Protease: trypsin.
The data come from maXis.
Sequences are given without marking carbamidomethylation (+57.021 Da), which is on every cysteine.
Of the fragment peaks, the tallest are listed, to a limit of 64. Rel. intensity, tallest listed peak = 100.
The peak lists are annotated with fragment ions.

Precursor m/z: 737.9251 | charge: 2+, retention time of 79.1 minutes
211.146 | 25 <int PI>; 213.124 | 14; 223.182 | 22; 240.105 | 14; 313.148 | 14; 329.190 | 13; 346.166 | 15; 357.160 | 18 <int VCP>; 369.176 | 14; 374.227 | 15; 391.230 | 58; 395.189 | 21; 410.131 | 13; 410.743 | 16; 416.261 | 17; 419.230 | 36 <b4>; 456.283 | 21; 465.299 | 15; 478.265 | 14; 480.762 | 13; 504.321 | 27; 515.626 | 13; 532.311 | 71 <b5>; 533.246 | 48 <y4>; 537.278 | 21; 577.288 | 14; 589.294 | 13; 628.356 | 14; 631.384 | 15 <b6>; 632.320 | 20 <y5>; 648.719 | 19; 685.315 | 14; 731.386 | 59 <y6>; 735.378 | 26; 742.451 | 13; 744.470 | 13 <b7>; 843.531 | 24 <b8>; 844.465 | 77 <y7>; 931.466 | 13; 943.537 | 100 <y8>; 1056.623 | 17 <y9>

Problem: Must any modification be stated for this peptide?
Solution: Yes. The peptide carries the following: cyclisation to pyroglutamate on the N-terminus.

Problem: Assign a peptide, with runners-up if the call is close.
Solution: [Gln->pyro-Glu]-QPPIIVLVVCPTR, very strong

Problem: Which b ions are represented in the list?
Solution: b4, b5, b6, b7 and b8.

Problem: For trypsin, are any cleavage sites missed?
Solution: Missed sites: 0.

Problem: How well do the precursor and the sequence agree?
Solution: The computed m/z is 737.9262; the error is therefore -1.4 ppm.